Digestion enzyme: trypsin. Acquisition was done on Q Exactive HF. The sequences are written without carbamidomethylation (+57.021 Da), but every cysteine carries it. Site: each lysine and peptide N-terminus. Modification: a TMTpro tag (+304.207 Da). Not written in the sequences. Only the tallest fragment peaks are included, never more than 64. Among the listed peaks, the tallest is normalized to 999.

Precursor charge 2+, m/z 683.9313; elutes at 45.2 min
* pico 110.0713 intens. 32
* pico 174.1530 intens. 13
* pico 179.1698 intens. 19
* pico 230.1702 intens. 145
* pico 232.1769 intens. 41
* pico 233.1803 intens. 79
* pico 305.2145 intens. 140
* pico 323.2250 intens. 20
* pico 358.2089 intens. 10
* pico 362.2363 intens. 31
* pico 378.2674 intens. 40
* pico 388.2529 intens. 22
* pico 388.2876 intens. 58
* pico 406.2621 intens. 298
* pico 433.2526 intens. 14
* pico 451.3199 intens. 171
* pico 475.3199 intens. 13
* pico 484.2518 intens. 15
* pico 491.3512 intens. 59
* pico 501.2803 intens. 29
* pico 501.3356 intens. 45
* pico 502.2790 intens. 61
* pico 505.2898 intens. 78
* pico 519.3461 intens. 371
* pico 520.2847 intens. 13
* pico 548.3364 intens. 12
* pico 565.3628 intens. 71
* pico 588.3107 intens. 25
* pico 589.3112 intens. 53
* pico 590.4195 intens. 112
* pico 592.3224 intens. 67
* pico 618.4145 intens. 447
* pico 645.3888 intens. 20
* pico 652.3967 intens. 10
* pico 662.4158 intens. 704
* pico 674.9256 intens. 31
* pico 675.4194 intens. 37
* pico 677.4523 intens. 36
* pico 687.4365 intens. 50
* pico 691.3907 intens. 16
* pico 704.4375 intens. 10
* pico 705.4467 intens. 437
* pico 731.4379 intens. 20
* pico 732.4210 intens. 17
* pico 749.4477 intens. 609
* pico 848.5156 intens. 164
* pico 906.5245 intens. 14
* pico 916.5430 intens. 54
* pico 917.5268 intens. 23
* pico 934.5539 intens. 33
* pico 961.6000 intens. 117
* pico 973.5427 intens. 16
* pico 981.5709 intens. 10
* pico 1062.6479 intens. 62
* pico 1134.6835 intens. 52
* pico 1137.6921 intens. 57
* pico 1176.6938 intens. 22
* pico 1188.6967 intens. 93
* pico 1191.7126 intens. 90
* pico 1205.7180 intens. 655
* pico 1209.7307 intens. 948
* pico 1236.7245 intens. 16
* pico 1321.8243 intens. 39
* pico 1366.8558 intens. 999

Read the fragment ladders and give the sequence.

For the precursor at m/z 683.9313 in charge state 2+, the neutral mass is 1365.848 Da.

y series (read from the C-terminus; start 19.018, water plus a proton):
y1 451.3199: +432.3021 = K(+304.21)
y2 565.3628: +114.0429 = N
y3 662.4158: +97.0530 = P
y4 749.4477: +87.0319 = S
y5 848.5156: +99.0679 = V
y6 961.6000: +113.0844 = L/I
Delta mass, final y ion to intact peptide (MH+): 405.26 = T with the terminal +304.21

b series | from N-terminus | start H+ (1.007):
b1 406.2621: +405.2548 = T with the terminal +304.21
b2 519.3461: +113.0840 = L/I
b3 618.4145: +99.0684 = V
b4 705.4467: +87.0322 = S
b6 916.5430: +211.0963 = maybe N + P; order not shown
End of the b ladder to MH+ - H2O: 432.30 = K(+304.21)

It matches TLVSPNK, which is 1365.848 Da by calculation. These steps cannot tell L from I.

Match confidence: 0.99
Ion assignments: 1366.8558 is p, 662.4158 is y3, 749.4477 is y4, 618.4145 is b3, 705.4467 is b4, 519.3461 is b2, 406.2621 is b1, 451.3199 is y1, 848.5156 is y5, 305.2145 is tag ion, 961.6000 is y6, 590.4195 is a3, 565.3628 is y2, 491.3512 is a2, 916.5430 is b6, 687.4365 is b4-H2O, 501.3356 is b2-H2O, 378.2674 is a1, 675.4194 is p-NH3(2+), 677.4523 is a4, 674.9256 is p-H2O(2+), 645.3888 is y3-NH3, 731.4379 is y4-H2O, 732.4210 is y4-NH3, 548.3364 is y2-NH3